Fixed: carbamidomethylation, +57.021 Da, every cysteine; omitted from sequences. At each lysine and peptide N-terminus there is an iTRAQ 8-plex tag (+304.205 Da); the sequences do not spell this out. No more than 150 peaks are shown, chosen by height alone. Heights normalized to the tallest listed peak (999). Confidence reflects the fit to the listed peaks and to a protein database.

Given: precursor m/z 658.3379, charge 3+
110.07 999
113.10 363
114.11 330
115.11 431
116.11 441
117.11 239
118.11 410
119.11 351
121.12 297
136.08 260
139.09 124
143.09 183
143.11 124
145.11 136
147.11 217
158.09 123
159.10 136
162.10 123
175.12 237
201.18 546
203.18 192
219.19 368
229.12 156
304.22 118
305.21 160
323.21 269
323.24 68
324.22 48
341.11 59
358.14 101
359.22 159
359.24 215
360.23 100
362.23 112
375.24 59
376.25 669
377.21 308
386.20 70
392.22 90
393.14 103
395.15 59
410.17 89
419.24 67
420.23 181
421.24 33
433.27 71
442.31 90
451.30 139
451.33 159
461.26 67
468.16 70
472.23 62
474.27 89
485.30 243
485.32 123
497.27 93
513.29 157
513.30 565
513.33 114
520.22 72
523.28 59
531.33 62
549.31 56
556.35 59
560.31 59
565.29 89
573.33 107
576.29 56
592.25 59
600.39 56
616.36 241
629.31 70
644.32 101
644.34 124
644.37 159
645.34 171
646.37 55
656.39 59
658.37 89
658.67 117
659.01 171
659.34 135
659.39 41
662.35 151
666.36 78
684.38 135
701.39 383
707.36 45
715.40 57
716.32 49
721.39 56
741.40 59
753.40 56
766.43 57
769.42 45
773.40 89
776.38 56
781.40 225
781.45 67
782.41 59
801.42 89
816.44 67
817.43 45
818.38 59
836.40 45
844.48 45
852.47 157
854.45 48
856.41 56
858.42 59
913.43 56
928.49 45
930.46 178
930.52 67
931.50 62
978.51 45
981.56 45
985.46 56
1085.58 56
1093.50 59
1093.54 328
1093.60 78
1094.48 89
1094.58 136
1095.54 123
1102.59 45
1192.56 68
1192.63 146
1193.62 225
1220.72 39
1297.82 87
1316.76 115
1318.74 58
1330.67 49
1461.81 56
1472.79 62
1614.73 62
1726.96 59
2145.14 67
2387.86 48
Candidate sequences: {"AHMHVYNDQVDLAR": "99%"}
Molecular formula: C78[13C]7H133N26[15N]O25S
Calculated mass: 1971.9892 Da
Share of listed intensity explained: 42%
Residues whose order the peaks leave open: N7-D8, L12-A13
Fragment matches: 110.07 imm. H, 113.10 reporter, 114.11 reporter, 115.11 reporter, 116.11 reporter, 117.11 reporter, 118.11 reporter, 119.11 reporter, 121.12 reporter, 136.08 imm. Y, 175.12 y1, 229.12 y4-NH3 2+, 305.21 intact tag, 359.24 y3, 376.25 b1, 474.27 y4, 513.30 b2, 573.33 y5, 616.36 a3, 644.34 b3, 684.38 y6-NH3, 701.39 y6, 781.40 b4, 782.41 b4 isotope, 913.43 y8-NH3, 930.46 y8, 1093.54 y9, 1614.73 b11

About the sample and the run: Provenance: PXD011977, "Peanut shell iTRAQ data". The biological source of the sample is Arachis hypogaea. Digestion enzyme: trypsin. Acquisition was done on TripleTOF 5600.